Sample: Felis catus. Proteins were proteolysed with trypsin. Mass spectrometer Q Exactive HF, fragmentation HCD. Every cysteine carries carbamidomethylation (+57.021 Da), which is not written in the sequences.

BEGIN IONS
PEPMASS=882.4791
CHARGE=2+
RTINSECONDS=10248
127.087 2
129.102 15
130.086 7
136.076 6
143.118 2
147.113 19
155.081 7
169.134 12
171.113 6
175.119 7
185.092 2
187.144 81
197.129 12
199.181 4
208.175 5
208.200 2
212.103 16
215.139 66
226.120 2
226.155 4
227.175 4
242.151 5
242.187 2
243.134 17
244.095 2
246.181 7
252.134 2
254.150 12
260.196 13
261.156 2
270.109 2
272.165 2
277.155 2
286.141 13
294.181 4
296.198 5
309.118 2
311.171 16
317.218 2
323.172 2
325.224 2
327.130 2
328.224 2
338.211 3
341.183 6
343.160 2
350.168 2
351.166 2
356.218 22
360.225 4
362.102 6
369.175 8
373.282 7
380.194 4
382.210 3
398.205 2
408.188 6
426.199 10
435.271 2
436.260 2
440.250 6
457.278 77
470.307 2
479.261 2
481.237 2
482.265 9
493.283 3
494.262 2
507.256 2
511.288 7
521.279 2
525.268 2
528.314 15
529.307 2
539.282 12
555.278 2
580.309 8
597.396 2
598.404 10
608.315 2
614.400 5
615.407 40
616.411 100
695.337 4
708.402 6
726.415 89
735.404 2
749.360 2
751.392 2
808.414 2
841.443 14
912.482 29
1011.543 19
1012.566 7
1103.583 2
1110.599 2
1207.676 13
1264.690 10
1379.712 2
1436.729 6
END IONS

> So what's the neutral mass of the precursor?
M = (m/z − 1.00728) × 2 = 1762.944 Da.

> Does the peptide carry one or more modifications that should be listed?
Modifications to report: none.

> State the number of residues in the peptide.
Number of residues: 18.

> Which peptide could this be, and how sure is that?
#1 TLLGDGPVVADPTAPNVK | 99%

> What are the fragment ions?
147.113 is y1, 246.181 is y2, 360.225 is y3, 457.278 is y4, 528.314 is y5, 726.415 is y7, 841.443 is y8, 912.482 is y9, 1011.543 is y10, 1207.676 is y12, 1264.690 is y13, 1379.712 is y14, 1436.729 is y15, 215.139 is b2, 328.224 is b3, 129.102 is y1-H2O, 130.086 is y1-NH3, 440.250 is y4-NH3, 511.288 is y5-NH3, 708.402 is y7-H2O, 197.129 is b2-H2O, 482.265 is b5-H2O, 539.282 is b6-H2O, 735.404 is b8-H2O, 187.144 is a2, 127.087 is internal GP-CO, 143.118 is internal LG-CO, 155.081 is internal GP, 171.113 is internal LG, 199.181 is internal LL-CO, 212.103 is internal PN, 227.175 is internal LL, 254.150 is internal GPV, 270.109 is internal DGP, 286.141 is internal LGD, 296.198 is internal PVV, 311.171 is internal PNV, 327.130 is internal GDGP, 343.160 is internal LGDG, 369.175 is internal DGPV, 382.210 is internal APNV, 481.237 is internal PTAPN, 580.309 is internal PTAPNV

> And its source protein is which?
Rho GDP dissociation inhibitor beta (ARHGDIB, A0ABI7ZW65), residues 89 to 106.

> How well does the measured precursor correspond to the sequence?
Calculation gives m/z 882.4805, hence an error of -1.6 ppm.

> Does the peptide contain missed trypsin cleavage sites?
No missed sites.

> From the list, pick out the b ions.
b2 and b3.